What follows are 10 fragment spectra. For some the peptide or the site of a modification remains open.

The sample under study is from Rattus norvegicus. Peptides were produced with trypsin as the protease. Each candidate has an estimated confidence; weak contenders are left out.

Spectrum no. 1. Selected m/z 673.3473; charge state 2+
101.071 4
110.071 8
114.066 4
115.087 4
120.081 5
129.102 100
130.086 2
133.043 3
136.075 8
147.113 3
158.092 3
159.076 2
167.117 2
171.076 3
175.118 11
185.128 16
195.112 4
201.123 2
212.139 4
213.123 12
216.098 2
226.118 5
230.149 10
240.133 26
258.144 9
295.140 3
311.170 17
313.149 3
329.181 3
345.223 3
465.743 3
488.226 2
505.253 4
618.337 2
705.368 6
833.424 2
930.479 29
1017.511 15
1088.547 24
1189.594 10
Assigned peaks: y1 +R (175.118), y3 +GL (345.223), y4 +C[Carbamidomethyl] (505.253), y5 +L (618.337), y6 +S (705.368), y7 +Q (833.424), y8 +P (930.479), y8^2+ (465.743), y9 +S (1017.511), y10 +A (1088.547), y11 +T (1189.594), b2 +[Carbamidomethyl]-VT (258.144), b3 +A (329.181), y1-NH3 (158.092), y4-NH3 (488.226), b2-H2O (240.133), b3-H2O (311.170), a1 (129.102), a2 (230.149), internal-AS (159.076), internal-SL (201.123), internal-QS (216.098), internal-PQ (226.118), internal-SPQ-H2O (295.140), internal-SPQ (313.149), Imm-Q (101.071), Imm-C(cam) (133.043)
Peptide call: [Carbamidomethyl]-VTASPQSLC[Carbamidomethyl]GLR
Est. probability: 0.85

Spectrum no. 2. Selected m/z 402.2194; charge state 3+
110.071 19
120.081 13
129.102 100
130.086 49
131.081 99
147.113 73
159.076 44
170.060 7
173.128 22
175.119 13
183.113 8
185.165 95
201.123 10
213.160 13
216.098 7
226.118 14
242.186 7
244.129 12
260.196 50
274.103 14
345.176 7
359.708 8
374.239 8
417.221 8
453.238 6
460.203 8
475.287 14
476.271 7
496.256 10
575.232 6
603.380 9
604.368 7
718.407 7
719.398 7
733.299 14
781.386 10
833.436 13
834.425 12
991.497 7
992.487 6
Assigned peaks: y1 +K (147.113), y2 +I (260.196), y3 +N (374.239), y4 +T (475.287), y5 +K (603.380), y6 +D (718.407), y6^2+ (359.708), y7 +D (833.436), y7^2+ (417.221), y9 +SA (991.497), y9^2+ (496.256), b2 +VL (213.160), y1-H2O (129.102), y1-NH3 (130.086), y2-H2O (242.186), a2 (185.165), internal-SA-CO (131.081), internal-SA (159.076), internal-LS-CO (173.128), internal-LS-H2O (183.113), internal-LS (201.123), internal-TN (216.098), internal-DK (244.129), internal-SAD (274.103), internal-DKT (345.176), internal-DDKT (460.203)
Peptide call: VLSADDKTNIK at M+1
Est. probability: 0.25

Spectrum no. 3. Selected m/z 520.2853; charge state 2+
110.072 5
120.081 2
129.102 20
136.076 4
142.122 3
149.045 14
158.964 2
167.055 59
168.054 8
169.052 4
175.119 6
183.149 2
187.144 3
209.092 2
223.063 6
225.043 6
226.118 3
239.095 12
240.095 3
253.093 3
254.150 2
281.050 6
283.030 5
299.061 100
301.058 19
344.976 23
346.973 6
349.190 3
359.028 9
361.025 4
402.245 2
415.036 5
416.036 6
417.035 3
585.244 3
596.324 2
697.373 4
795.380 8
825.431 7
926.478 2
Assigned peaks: y1 +R (175.119), y3 +LN (402.245), y5 +GH (596.324), y6 +T (697.373), y6^2+ (349.190), y8 +GA (825.431), y9 +T (926.478), b3-H2O (254.150), a2 (187.144), Imm-H (110.072)
Peptide call: LTGATGHLNR
Est. probability: 0.90

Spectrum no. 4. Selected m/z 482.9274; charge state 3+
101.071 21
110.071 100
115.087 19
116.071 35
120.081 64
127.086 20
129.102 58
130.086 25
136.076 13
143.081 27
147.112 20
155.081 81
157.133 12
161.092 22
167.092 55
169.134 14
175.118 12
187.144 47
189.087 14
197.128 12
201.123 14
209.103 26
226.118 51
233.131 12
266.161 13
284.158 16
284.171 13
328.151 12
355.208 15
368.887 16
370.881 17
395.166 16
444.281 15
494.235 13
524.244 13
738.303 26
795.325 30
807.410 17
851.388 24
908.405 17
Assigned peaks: y1 +K (147.112), y2 +H (284.171), y3 +A (355.208), y7 (807.410), b2 +PG (155.081), b3 +A (226.118), y1-H2O (129.102), y1-NH3 (130.086), y2-H2O (266.161), a2 (127.086), Imm-H (110.071)
Peptide call: PGALSTLSDLHAHK
Est. probability: 0.90

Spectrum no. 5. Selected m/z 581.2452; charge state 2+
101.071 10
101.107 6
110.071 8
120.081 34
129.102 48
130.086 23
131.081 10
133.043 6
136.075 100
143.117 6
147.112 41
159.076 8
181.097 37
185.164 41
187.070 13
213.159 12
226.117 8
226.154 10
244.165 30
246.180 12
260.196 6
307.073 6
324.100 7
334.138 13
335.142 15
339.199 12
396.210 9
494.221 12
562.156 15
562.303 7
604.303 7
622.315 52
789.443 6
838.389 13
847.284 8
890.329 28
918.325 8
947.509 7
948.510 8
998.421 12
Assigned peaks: y1 +K (147.112), y2 +P (244.165), y8 (838.389), y9 +C[Carbamidomethyl] (998.421), b2 +YC[Carbamidomethyl] (324.100), b4 +TD[Cation:Na] (562.156), b7 +PST (847.284), b8 +A (918.325), y1-H2O (129.102), y1-NH3 (130.086), y2-H2O (226.154), a8 (890.329), Imm-K (101.107), Imm-C(cam) (133.043), Imm-Y (136.075)
Peptide call: YC[Carbamidomethyl]TDPSTAPK with a sodium ion in place of a proton (+21.982 Da) (unlocalised)
Est. probability: 0.90

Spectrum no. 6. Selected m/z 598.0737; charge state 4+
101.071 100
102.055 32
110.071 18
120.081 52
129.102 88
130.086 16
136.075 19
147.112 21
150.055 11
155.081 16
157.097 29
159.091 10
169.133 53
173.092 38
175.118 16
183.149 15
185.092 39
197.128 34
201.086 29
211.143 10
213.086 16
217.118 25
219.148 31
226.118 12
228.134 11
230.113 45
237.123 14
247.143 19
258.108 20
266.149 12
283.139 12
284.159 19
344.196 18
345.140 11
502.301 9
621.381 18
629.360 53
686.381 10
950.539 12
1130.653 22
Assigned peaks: y1 +K (147.112), y6 (629.360), y10 (1130.653), b2 +[Carbamidomethyl]-AE (258.108), b3 +S (345.140), y1-H2O (129.102), y1-NH3 (130.086), a1 (101.071), a2 (230.113), internal-SPV-H2O (266.149), internal-PGQ (283.139), internal-SPV (284.159), internal-PVF (344.196), internal-KPIY (502.301), Imm-E (102.055), Imm-F (120.081), Imm-Y (136.075)
Peptide call: [Carbamidomethyl]-AESPVFVQTDKPIYKPGQTVK
Est. probability: 0.30

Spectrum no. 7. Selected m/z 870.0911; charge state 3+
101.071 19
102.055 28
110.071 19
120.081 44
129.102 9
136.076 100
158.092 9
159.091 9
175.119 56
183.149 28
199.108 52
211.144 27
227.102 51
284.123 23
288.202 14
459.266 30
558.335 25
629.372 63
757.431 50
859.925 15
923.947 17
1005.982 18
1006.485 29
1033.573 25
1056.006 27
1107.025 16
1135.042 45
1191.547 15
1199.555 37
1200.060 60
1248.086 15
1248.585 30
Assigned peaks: y1 +R (175.119), y2 +I (288.202), y4 +GN (459.266), y5 +V (558.335), y6 +A (629.372), y7 +Q (757.431), y9 +YL (1033.573), y16^2+ (923.947), y18^2+ +TY (1056.006), y20^2+ +GT (1135.042), y21^2+ +E (1199.555), y22^2+ +P (1248.086), b2 +LP (211.144), y1-NH3 (158.092), a2 (183.149), internal-PE-CO (199.108), internal-PE (227.102), internal-PEG (284.123), Imm-Q (101.071), Imm-E (102.055), Imm-Y (136.076), y21^2+ iso1 (1200.060), y22^2+ iso1 (1248.585)
Peptide call: LPEGTTYEEYLGAEYLQAVGNIR with a sodium ion in place of a proton (+21.982 Da) (unlocalised)
Est. probability: 0.90

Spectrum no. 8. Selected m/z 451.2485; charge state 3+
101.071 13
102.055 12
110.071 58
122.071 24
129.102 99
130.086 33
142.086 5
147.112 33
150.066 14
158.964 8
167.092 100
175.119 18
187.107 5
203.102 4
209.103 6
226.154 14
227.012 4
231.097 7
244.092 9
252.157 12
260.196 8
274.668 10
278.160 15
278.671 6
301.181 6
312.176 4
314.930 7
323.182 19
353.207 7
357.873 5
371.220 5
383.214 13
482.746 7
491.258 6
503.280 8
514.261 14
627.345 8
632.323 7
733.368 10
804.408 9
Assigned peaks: y1 +K (147.112), y2 +L (260.196), y4 +DQ (503.280), y5 +E (632.323), y6 +T (733.368), y7 +A (804.408), b2 +H[Carbamidomethyl]K (323.182), b4^2+ +PK (274.668), b8^2+ (482.746), y1-H2O (129.102), y1-NH3 (130.086), b5-H2O^2+ (301.181), a1 (167.092), internal-TE-CO (203.102), internal-KP (226.154), internal-TE (231.097), internal-DQ (244.092), Imm-Q (101.071), Imm-E (102.055), Imm-H (110.071)
Peptide call: H[Carbamidomethyl]KPKATEDQLK
Est. probability: 0.30
Other possibilities: [Carbamidomethyl]-HKPKATEDQLK (prob. 0.30); HK[Carbamidomethyl]PKATEDQLK (prob. 0.10)

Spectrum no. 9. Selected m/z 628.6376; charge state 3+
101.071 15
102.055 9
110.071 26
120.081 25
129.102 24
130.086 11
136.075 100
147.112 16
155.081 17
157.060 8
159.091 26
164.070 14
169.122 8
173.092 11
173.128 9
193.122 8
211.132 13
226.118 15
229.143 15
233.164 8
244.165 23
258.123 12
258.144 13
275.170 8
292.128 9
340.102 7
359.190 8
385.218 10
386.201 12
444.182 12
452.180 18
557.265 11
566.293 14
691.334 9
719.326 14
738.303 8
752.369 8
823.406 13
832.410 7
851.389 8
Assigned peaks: y1 +K (147.112), y2 +Q (275.170), y4 +YQ (566.293), y5 +W (752.369), y6 +A (823.406), b4 (444.182), b5 +I (557.265), y1-H2O (129.102), y1-NH3 (130.086), y2-NH3 (258.144), y3-H2O (385.218), y3-NH3 (386.201), internal-AW (258.123), internal-YQ (292.128), Imm-Q (101.071), Imm-Y (136.075), Imm-W (159.091)
Peptide call: [Carbamidomethyl]-GSQNINNYLAWYQQK
Est. probability: 0.70

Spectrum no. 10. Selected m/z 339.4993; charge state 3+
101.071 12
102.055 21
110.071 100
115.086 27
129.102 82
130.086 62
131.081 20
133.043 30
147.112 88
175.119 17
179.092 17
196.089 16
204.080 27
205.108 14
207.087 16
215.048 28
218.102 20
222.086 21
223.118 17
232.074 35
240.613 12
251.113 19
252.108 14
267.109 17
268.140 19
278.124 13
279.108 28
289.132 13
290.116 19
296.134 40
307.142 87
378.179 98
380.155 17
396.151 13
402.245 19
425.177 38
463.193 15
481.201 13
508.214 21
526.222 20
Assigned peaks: y1 +K (147.112), y2 +C[Carbamidomethyl] (307.142), y3 +A (378.179), b2 +[Carbamidomethyl]-TH (296.134), b3 +E (425.177), b4 +T (526.222), y1-H2O (129.102), y1-NH3 (130.086), y2-H2O (289.132), y2-NH3 (290.116), b2-H2O (278.124), b4-H2O (508.214), a1 (131.081), a2 (268.140), internal-AC[Carbamidomethyl]-CO (204.080), internal-AC[Carbamidomethyl] (232.074), internal-HE (267.109), Imm-E (102.055), Imm-H (110.071), Imm-C(cam) (133.043)
Peptide call: [Carbamidomethyl]-THETLAC[Carbamidomethyl]K
Est. probability: 0.60
Other possibilities: TH[Carbamidomethyl]ETLAC[Carbamidomethyl]K (prob. 0.10)